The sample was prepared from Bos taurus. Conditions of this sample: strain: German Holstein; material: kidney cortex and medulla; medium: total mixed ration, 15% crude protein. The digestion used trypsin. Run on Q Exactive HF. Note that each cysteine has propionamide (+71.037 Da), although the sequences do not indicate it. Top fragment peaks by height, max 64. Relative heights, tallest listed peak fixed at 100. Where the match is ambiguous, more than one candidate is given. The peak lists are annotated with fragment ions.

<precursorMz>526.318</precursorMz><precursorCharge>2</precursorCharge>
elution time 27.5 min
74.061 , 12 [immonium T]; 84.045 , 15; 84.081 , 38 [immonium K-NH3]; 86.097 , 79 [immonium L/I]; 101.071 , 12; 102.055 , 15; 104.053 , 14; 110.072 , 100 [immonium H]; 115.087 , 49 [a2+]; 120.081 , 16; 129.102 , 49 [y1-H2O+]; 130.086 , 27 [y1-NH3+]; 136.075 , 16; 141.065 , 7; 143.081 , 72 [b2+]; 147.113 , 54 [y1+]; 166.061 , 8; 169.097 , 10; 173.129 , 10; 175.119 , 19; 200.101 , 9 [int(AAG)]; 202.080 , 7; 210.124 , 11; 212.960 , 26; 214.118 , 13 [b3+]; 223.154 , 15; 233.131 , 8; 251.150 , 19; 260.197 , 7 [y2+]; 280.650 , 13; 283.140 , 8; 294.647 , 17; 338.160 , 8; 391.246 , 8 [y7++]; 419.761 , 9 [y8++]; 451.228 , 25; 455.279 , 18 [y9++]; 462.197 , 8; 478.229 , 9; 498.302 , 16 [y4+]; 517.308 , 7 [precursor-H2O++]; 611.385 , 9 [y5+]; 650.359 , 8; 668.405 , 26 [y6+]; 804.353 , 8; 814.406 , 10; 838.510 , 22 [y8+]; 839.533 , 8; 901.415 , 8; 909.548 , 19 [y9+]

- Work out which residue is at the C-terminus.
  Lysine, symbol K.

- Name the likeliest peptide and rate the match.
  AAAGLGIHTIK (prob. 99%)
Looks chimeric with: HLAEHSPYYEAMK, charge 3, m/z 525.91; its peaks: b2+ 251.150, b4+ 451.228, y4+ 478.229, y6+ 804.353, y7+ 901.415